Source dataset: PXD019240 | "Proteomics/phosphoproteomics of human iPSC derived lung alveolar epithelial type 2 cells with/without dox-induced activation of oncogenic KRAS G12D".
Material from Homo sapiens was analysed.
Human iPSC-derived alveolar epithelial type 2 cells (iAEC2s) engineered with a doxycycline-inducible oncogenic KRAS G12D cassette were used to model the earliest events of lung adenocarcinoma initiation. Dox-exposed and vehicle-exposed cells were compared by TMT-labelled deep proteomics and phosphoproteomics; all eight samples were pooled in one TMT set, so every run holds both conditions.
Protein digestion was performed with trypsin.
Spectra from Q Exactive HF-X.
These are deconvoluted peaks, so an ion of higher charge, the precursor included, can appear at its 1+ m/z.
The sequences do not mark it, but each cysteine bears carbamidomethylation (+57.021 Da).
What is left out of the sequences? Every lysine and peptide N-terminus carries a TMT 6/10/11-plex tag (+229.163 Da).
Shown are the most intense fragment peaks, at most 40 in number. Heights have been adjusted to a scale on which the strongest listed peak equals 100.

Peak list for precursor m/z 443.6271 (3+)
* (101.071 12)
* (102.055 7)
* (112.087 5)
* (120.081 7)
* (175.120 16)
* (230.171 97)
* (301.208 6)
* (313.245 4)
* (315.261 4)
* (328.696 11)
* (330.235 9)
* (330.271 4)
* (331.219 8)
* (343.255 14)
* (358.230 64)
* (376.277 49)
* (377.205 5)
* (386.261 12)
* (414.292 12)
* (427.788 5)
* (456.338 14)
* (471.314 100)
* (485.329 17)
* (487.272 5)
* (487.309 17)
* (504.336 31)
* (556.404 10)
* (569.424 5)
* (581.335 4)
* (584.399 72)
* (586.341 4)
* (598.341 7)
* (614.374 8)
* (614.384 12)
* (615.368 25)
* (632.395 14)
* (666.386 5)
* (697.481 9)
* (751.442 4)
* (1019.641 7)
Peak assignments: 376.28 is y1 +K, 504.34 is y2 +Q, 632.40 is y3 +Q, 358.23 is b1 +Q, 471.31 is b2 +L, 584.40 is b3 +L, 697.48 is b4 +I, 487.31 is y2-NH3, 614.38 is y3-H2O, 615.37 is y3-NH3, 330.24 is a1, 556.40 is a3, 101.07 is imm. Q, 230.17 is intact tag
Peptide: QLLIQQK - strong; else QLLLQQK - very weak
Formula: C55[13C]8H111N13[15N]2O15 | Monoisotopic mass: 1327.8593 Da | Share of listed intensity explained: 72% | Bond coverage: 6 of 6 | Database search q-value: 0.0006 | Precursor neutral mass: 1327.859 Da | Residues whose order the peaks leave open: none